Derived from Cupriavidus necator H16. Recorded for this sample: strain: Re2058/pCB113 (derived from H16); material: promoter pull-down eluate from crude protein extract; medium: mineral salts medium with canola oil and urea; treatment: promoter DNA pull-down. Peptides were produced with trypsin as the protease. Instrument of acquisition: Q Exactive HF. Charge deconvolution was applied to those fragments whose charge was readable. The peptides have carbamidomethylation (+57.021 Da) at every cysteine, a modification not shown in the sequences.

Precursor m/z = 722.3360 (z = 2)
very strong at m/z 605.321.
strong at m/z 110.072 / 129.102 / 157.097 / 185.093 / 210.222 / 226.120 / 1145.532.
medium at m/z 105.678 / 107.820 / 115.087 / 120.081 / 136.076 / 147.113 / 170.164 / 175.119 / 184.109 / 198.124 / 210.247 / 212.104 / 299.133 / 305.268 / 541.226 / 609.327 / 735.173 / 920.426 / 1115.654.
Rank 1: SPNPQAEDPWFR (strong)
Mods: none | Molecular formula: C65H90N18O20 | Theoretical neutral mass: 1442.6579 Da | Precursor mass error: -0.3 ppm | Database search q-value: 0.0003 | Taxon: Cupriavidus necator
Assignments:
175.12 → y1+
605.32 → y4+
920.43 → y7+
1145.53 → y9+
185.09 → b2+
299.13 → b3+
157.10 → a2+
184.11 → int PN-CO
198.12 → int PQ-CO
212.10 → int PN
226.12 → int PQ
541.23 → int PQAED
120.08 → immonium F